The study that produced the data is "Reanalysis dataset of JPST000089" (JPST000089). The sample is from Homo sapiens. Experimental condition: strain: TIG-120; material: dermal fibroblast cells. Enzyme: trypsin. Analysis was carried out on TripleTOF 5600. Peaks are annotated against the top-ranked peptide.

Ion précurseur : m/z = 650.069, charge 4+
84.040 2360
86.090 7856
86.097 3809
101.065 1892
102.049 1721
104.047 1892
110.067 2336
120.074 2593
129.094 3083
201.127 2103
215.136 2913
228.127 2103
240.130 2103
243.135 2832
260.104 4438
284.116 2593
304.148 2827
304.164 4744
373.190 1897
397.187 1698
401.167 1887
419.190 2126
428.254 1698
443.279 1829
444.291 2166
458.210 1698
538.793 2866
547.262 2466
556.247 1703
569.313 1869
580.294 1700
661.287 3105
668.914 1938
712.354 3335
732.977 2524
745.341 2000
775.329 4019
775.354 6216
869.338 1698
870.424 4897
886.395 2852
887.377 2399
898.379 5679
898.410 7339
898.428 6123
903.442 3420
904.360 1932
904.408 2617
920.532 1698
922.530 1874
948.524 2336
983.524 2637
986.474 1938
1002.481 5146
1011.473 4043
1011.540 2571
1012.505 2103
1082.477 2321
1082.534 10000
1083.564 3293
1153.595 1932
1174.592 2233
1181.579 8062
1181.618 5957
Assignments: 304.164 [y2], 419.190 [y3], 661.287 [y5], 775.329 [y6], 898.379 [b8], 1011.473 [b9], 1181.579 [b11], 712.354 [b13 2+], 1012.505 [y18-H2O 2+], 903.442 [b17-NH3 2+], 86.097 [immonium L/I]
Candidates:
* [-17.0265]-QTDDLRGEIAVLEATVQNNQDER | fairly confident
Modified residues: cyclisation to pyroglutamate on the N-terminus | Formula: C106H173N33O43 | Intensity explained: 22% | Protein match: Early endosome antigen 1 (EEA1, Q15075) | Precursor neutral mass: 2596.247 Da